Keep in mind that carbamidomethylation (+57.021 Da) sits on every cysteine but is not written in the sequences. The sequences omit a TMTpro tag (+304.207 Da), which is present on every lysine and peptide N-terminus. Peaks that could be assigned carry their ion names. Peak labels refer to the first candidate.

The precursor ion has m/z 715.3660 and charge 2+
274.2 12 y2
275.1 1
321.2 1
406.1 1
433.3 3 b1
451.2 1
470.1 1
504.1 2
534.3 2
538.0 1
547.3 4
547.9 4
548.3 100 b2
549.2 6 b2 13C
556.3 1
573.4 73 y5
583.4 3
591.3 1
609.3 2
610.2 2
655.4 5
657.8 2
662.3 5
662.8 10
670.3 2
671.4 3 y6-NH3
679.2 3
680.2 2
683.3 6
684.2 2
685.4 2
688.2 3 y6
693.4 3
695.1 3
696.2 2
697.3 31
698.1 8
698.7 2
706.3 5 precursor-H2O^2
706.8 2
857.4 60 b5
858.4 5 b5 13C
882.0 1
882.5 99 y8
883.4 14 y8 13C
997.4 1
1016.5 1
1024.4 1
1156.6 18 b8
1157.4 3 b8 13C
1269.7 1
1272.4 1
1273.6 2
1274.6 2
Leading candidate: QDPPDPSDVR
Probability correct: 0.99
Modified residues: only the fixed ones
Formula: C54[13C]7H97N15[15N]2O22
Calculated mass: 1428.7170 Da
Precursor error: +0.3 ppm
Explained intensity: 76%
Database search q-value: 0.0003
Source protein: Exopolyphosphatase (KY5_4513, A0A291QCU9)
Protein's organism: Streptomyces formicae
Observed mass: 1428.717 Da
Order taken from the database: P6-D8, V9-R10

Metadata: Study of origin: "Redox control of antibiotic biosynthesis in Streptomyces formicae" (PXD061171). organism=Streptomyces formicae. Sample conditions: material: whole-cell biomass; medium: SFM agar; time: 5 days growth. Digestion enzyme: trypsin. Recorded with CID fragmentation (instrument: Orbitrap Eclipse). Fragment tolerance: 0.5 m/z.